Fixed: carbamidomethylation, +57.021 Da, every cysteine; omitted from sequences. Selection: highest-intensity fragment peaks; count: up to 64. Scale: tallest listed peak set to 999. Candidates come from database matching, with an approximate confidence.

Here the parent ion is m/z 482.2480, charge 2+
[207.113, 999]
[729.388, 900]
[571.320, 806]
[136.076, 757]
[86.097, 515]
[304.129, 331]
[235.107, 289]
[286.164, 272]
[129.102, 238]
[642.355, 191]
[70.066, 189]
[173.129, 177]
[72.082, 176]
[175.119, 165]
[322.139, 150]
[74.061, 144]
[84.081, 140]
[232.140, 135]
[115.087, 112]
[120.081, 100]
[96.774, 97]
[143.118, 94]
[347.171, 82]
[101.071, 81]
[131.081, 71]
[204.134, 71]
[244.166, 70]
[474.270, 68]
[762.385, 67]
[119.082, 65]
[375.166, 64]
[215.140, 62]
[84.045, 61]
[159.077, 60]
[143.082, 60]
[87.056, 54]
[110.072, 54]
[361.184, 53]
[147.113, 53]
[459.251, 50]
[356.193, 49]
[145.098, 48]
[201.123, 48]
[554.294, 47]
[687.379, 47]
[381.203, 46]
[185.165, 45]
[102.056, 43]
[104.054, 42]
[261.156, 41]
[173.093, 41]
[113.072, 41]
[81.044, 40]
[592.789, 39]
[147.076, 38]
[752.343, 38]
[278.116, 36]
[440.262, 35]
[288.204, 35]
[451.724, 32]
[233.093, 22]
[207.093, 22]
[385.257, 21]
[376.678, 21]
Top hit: AYSAPLEGR (almost certain)
PTMs: none | Chemical formula: C42H66N12O14 | Calculated monoisotopic mass: 962.4821 Da | Explained intensity: 69% | Cleavages seen: 7 of 8 | Precursor neutral mass: 962.481 Da | Order not fixed by the main ion series: A1-Y2
What each peak is:
- a2, 207.113
- y7, 729.388
- y5, 571.320
- immonium Y, 136.076
- immonium L/I, 86.097
- b3-H2O, 304.129
- b2, 235.107
- y5++, 286.164
- y6, 642.355
- immonium P, 70.066
- y1, 175.119
- b3, 322.139
- y2, 232.140
- int. SA-CO, 131.081
- y4, 474.270
- b4-H2O, 375.166
- immonium E-H2O, 84.045
- int. SA, 159.077
- y3, 361.184
- y7-H2O++, 356.193
- y5-NH3, 554.294
- immonium E, 102.056

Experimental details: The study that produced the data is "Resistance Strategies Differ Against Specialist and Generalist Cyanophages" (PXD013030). The sample: organism: Synechococcus; treatment: cyanophage infection. Cleaved with trypsin. Instrument = Q Exactive; fragmentation = HCD.